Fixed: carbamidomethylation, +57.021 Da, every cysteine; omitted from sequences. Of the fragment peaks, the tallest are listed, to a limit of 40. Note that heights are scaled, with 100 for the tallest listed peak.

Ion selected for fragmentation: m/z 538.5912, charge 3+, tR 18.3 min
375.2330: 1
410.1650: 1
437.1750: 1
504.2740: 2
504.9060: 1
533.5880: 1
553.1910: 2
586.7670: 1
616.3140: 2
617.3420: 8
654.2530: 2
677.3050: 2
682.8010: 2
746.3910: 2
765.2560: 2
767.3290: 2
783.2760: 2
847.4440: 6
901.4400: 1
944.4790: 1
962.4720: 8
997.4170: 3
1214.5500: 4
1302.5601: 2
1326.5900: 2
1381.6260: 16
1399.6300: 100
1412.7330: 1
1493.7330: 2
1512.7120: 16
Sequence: TLGQDHDTEIESLR
Confidence: almost certain
PTMs: none; Theoretical neutral mass: 1612.7693 Da; Error: -10.8 ppm; Matched intensity: 82%; Cleavages seen: 10 of 13; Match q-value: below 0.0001; Organism: Periconia digitata; Stretches of unproven order: G3-Q4, D5-H6, L13-R14
Fragment assignments:
375.2330: 1 [y3]
410.1650: 1 [none]
437.1750: 1 [none]
504.2740: 2 [y4]
504.9060: 1 [none]
533.5880: 1 [none]
553.1910: 2 [none]
586.7670: 1 [none]
616.3140: 2 [none]
617.3420: 8 [none]
654.2530: 2 [none]
677.3050: 2 [none]
682.8010: 2 [none]
746.3910: 2 [y6]
765.2560: 2 [none]
767.3290: 2 [b7]
783.2760: 2 [none]
847.4440: 6 [y7]
901.4400: 1 [none]
944.4790: 1 [y8-H2O]
962.4720: 8 [y8]
997.4170: 3 [b9]
1214.5500: 4 [y10]
1302.5601: 2 [none]
1326.5900: 2 [b12]
1381.6260: 16 [y12-H2O]
1399.6300: 100 [y12]
1412.7330: 1 [none]
1493.7330: 2 [none]
1512.7120: 16 [y13]

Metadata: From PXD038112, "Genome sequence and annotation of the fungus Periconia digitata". The sample analysed here came from Periconia digitata. Proteomic data were generated to support genome annotation of the fungus Periconia digitata, grown in several liquid media. Mycelium proteins were extracted sequentially with different buffers and analysed by LC-MS/MS. The sample: strain: Y3 (CNCM I-4278); material: mycelium. The enzyme used for digestion was trypsin. What were the spectra measured on? timsTOF Pro.